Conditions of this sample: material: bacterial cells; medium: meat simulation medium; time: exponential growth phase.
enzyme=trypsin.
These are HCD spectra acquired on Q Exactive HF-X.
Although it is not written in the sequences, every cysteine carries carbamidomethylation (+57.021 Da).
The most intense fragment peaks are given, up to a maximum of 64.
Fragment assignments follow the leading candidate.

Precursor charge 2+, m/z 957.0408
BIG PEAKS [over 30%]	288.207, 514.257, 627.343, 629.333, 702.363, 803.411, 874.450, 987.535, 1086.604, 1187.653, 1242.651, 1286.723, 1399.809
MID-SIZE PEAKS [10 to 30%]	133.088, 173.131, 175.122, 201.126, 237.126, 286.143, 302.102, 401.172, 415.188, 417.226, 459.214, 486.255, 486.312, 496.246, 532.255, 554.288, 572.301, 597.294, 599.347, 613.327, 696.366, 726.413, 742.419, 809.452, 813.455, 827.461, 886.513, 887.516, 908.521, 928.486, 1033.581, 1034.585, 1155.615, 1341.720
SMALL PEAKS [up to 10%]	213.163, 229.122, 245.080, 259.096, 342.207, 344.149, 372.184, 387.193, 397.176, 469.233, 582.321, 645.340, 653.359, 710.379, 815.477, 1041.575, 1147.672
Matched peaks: y9 = 987.535, y11 = 1187.653, y12 = 1286.723, y8 = 874.450, b5 = 514.257, y7 = 803.411, y13 = 1399.809, y10 = 1086.604, y6 = 702.363, b6 = 627.343, internal-GDEV = 401.172, b8-18 = 809.452, b4 = 415.188, y3 = 417.226, b7 = 726.413, b9-18 = 908.521, b3 = 286.143, y1 = 175.122, y4 = 532.255, a6 = 599.347, b5-18 = 496.246, b8 = 827.461, internal-GDE = 302.102, internal-EV = 229.122, b4-18 = 397.176, internal-DEV = 344.149, internal-EVI = 342.207, y5 = 645.340, a4 = 387.193, internal-DE = 245.080, internal-VI = 213.163
Putative peptide: LGDEVIVTVIATGIDNQR (0.90)
Mods: none
Theoretical neutral mass: 1912.0266 Da
Neutral mass: 1912.067 Da
Likely co-fragmented peptide: TVEELVSNLDAIPEDIR (2+, m/z 957.01): b2 = 201.126, y2 = 288.207, b4 = 459.214, b5 = 572.301, y5 = 629.333, y6 = 742.419, y7 = 813.455, y8 = 928.486, y9 = 1041.575, y10 = 1155.615, y11 = 1242.651, y12 = 1341.720